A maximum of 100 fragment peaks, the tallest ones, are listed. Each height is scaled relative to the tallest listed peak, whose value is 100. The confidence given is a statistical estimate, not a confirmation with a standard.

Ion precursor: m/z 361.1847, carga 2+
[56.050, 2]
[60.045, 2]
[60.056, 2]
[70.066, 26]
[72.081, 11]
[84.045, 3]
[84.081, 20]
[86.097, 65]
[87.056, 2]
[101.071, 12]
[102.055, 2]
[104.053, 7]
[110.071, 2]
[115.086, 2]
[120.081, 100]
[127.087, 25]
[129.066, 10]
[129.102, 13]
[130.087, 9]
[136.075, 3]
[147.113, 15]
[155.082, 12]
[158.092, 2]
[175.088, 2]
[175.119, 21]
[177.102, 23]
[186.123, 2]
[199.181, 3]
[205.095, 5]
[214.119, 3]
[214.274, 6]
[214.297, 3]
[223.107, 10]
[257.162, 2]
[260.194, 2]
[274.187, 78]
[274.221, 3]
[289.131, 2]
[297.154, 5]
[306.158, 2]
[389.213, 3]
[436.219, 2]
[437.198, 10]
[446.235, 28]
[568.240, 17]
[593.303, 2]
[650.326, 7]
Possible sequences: {"AGFGDVR": 0.99}
Molecular formula: C31H48N10O10
Matched intensity: 53%
Cleavages seen: 6 of 6
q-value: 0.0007
Source protein: Fibrinogen C-terminal domain-containing protein (DPMN_165562, A0A9D4EXU6)
Protein positions: 259-265
Order not shown by the fragments: none
Fragment annotation: 120.081 = Imm-F, 274.187 = y2, 446.235 = y4, 177.102 = internal GF-28, 175.119 = y1, 101.071 = a2, 72.081 = Imm-V, 129.066 = b2, 650.326 = y6, 297.154 = y5(2+), 205.095 = internal GF, 389.213 = y3, 593.303 = y5, 158.092 = y1-17, 257.162 = y2-17

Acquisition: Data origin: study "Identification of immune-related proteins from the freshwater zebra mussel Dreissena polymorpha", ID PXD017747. The biological source of the sample is Dreissena polymorpha. Cleaved with trypsin. Spectra were acquired on Q Exactive HF.